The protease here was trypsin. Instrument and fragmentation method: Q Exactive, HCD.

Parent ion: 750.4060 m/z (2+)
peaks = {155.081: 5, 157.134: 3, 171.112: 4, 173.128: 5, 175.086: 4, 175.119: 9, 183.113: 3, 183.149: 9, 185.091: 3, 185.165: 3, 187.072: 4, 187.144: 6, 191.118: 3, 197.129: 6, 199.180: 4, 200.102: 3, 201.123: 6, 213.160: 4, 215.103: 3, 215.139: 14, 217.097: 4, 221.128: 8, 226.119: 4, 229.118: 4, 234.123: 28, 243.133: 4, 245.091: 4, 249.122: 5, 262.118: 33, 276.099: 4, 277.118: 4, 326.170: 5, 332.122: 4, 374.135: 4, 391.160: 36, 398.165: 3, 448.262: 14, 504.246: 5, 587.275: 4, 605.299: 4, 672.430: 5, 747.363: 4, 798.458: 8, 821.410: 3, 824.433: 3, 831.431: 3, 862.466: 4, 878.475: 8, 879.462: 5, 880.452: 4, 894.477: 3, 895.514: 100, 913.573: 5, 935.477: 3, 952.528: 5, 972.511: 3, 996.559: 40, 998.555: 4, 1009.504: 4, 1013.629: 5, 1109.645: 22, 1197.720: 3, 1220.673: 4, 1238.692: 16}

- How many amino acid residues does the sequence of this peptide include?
  12 amino acid residues.

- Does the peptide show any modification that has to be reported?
  None to report.

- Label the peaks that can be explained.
  y1 175.119, int(LT-28) 187.144, int(LT-18) 197.129, int(LT) 215.139, a2 234.123, int(EL) 243.133, b2-17 245.091, int(FE-28) 249.122, b2 262.118, int(FE) 277.118, b3-17 374.135, b3 391.160, y7^2 448.262, b4 504.246, b5-18 587.275, b5 605.299, y6 798.458, y7-17 878.475, y7 895.514, y8 996.559, y9 1109.645, y10-18 1220.673, y10 1238.692

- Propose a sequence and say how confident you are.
  NFELTPPNWIIR (prob. 99%)

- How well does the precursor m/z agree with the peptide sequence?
  Compared with the calculated m/z (750.4039), the error amounts to +2.8 ppm.

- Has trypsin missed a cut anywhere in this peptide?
  Zero missed sites.